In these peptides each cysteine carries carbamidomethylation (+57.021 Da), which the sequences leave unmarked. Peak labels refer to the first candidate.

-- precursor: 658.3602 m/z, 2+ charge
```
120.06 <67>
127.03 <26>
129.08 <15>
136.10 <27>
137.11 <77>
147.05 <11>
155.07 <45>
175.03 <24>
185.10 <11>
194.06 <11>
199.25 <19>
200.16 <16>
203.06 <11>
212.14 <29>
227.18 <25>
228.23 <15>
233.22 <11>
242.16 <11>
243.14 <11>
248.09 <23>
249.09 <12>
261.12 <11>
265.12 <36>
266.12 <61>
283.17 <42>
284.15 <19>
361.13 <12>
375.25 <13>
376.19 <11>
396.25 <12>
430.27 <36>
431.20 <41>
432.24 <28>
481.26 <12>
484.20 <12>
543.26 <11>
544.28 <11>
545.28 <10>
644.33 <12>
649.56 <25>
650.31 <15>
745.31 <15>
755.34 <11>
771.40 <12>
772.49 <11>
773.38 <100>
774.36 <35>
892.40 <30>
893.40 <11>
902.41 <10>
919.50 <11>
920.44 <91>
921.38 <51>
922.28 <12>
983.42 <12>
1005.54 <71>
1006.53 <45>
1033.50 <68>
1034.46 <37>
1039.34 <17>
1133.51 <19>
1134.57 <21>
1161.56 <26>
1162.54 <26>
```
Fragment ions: 155.07 = y1 +K[+8.0142], 283.17 = y2 +Q, 396.25 = y3 +L, 543.26 = y4 +F, 266.12 = b2 +R[+10.0083]V, 481.26 = b4 +QS, 644.33 = b5 +Y, 773.38 = b6 +E, 920.44 = b7 +F, 1033.50 = b8 +L, 1161.56 = b9 +Q, 137.11 = y1-18, 265.12 = y2-18, 248.09 = b2-18, 755.34 = b6-18, 902.41 = b7-18, 892.40 = a7, 649.56 = precursor-18^2, 120.06 = Imm-F, 136.10 = Imm-Y, 774.36 = b6+i, 921.38 = b7+i, 1034.46 = b8+i
Leading candidate: R[+10.0083]VQSYEFLQK[+8.0142], probability 99%
Mods: a heavy SILAC label on R1 and a heavy SILAC label on K10
Monoisotopic mass: 1314.7051 Da
Precursor error: +0.6 ppm
Explained intensity: 55%
Neutral mass: 1314.706 Da

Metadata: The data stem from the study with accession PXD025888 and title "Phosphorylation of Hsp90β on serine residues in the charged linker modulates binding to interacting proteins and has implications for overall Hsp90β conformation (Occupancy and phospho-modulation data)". The analysed material came from Homo sapiens. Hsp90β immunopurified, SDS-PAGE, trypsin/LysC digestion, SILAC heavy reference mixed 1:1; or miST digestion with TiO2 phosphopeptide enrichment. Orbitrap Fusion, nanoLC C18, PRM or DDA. The spectra were recorded on Orbitrap Fusion. Low-resolution MS/MS; allow 0.5 m/z on fragment masses.